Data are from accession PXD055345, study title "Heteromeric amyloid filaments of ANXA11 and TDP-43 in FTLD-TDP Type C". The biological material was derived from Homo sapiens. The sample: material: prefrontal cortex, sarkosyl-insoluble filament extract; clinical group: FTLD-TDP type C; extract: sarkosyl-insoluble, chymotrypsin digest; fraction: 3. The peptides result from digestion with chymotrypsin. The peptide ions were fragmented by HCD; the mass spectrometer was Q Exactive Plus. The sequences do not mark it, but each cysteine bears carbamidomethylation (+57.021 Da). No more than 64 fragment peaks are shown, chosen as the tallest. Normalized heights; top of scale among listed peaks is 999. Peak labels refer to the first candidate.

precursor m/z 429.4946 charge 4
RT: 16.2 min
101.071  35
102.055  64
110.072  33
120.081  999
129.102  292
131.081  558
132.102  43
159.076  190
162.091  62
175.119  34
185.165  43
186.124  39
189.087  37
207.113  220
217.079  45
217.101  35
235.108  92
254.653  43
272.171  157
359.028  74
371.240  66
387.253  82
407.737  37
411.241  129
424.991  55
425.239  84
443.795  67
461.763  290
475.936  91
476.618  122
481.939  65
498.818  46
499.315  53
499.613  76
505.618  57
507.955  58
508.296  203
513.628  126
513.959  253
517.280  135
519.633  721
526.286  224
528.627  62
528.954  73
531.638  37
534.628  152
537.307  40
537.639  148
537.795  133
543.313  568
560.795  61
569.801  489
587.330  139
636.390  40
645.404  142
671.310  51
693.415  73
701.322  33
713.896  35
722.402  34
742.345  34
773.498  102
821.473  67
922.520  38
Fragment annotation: 101.071: immonium Q | 102.055: immonium E | 131.081: a2 | 132.102: y1 | 159.076: b2 | 387.253: y6++ | 407.737: y13++++ | 424.991: parent-H2O++++ | 425.239: parent-NH3++++ | 443.795: y7++ | 476.618: y11+++ | 498.818: y8-H2O++ | 499.315: y8-NH3++ | 519.633: y12+++ | 528.627: b13+++ | 543.313: y13+++ | 645.404: y5 | 701.322: b6 | 773.498: y6
Top hit: SAERQEQIKQRTKL (confidence 0.99)
Monoisotopic mass: 1713.9486 Da
Mass error: +0.4 ppm
Intensity explained: 35%
Bond coverage: 8 of 13
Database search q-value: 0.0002
Species: Homo sapiens
Observed mass: 1713.949 Da